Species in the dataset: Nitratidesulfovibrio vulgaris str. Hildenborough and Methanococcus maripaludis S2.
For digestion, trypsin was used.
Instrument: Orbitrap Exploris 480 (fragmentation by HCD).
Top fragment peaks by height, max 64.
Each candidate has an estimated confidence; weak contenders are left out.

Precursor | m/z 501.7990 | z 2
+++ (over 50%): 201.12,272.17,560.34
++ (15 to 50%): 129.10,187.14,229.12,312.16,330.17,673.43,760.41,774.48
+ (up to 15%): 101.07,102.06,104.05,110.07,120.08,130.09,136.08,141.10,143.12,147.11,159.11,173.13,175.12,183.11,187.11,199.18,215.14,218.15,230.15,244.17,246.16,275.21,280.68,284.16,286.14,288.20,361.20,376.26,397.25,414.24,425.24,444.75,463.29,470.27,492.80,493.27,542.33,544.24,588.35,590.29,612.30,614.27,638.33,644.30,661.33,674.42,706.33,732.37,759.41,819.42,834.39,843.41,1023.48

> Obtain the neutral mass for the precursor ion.
Computed: 1001.583 Da. Method: (m/z − 1.00728) × 2.

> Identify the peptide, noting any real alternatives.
{"DLTIPSTKK": 0.99}

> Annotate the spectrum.
129.10	y1-H2O
130.09	y1-NH3
147.11	y1
187.14	int LT-CO
201.12	a2
215.14	int LT
229.12	b2
230.15	int TK
275.21	y2
280.68	y5 2+
286.14	int PST
312.16	b3-H2O
330.17	b3
376.26	y3
414.24	int PSTK
425.24	b4-H2O
463.29	y4
542.33	y5-H2O
560.34	y5
673.43	y6
774.48	y7

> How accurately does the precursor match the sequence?
Calculated m/z 501.7951 implies an error of +7.7 ppm.

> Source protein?
DNA-directed RNA polymerase subunit beta' (rpoC, Q727C6, Nitratidesulfovibrio vulgaris), residues 637 to 645.